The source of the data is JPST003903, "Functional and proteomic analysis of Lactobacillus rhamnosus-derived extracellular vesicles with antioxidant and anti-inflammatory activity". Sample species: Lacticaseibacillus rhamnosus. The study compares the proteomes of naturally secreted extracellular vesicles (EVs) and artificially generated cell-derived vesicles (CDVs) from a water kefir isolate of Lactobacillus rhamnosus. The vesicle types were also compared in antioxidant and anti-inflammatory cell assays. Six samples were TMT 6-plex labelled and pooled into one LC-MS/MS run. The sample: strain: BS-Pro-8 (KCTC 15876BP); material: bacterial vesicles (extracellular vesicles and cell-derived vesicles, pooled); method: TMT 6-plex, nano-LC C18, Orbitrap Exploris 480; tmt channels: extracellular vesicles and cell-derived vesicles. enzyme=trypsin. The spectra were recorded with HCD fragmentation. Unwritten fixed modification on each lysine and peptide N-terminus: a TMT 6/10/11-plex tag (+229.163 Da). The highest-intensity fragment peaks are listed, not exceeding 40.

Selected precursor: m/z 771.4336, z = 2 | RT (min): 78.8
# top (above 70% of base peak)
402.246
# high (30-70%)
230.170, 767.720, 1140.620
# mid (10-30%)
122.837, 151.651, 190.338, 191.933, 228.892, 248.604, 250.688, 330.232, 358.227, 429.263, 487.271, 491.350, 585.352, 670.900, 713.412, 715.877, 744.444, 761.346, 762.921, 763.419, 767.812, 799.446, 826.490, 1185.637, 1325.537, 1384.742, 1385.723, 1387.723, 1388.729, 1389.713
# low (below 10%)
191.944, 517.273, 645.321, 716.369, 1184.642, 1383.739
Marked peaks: 402.246 -> y4 | 517.273 -> y5 | 645.321 -> y7 | 716.369 -> y8 | 1184.642 -> y12 | 358.227 -> b1 | 585.352 -> b3 | 713.412 -> b4 | 826.490 -> b5 | 1140.620 -> b9 | 330.232 -> a1 | 762.921 -> precursor-NH3 2+ | 230.170 -> tag ion | 763.419 -> precursor-NH3 2+ 13C | 1185.637 -> y12 13C
Call: QLNQIAGAN(+0.98)GIGR (0.99)
Modified residues: deamidation on N9
Formula: C62[13C]4H113N20[15N]O21
Calculated monoisotopic mass: 1540.8524 Da
Precursor mass error: +0.1 ppm
Explained intensity: 47%
Backbone bonds with an ion: 7 of 12
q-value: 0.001
Protein: Argininosuccinate synthase (argG, A0A807RQY4)
Measured neutral mass: 1540.853 Da
Residues whose order the peaks leave open: L2-N3, G7-A8, G10-R13